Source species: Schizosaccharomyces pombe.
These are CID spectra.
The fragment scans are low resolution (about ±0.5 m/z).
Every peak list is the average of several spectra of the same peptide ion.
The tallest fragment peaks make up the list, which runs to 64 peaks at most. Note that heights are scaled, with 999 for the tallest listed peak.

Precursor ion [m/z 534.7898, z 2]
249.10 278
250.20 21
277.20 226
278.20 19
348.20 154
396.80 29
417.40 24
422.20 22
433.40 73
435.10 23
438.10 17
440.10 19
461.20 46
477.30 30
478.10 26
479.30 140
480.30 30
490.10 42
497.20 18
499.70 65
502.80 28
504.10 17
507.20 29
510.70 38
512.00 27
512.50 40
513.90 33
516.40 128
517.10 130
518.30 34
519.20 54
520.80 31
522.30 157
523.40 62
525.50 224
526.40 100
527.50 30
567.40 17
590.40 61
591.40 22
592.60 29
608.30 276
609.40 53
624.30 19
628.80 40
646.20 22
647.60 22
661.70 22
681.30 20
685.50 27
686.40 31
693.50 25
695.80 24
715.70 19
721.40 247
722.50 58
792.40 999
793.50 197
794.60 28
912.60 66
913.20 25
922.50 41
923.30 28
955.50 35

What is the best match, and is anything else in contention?
LYAIEGFQK
Confidence: firm
Other candidates: none

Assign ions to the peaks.
a2 249.10, b2 277.20, b3 348.20, y3 422.20, y4 479.30, y4 isotope 480.30, y5 608.30, y5 isotope 609.40, y6 721.40, y6 isotope 722.50, y7 792.40, y7 isotope 793.50, b8 922.50, y8 955.50

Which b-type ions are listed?
b2, b3 and b8.

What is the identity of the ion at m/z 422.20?
m/z 422.20: y3, the last 3 residues (FQK), charge 1+.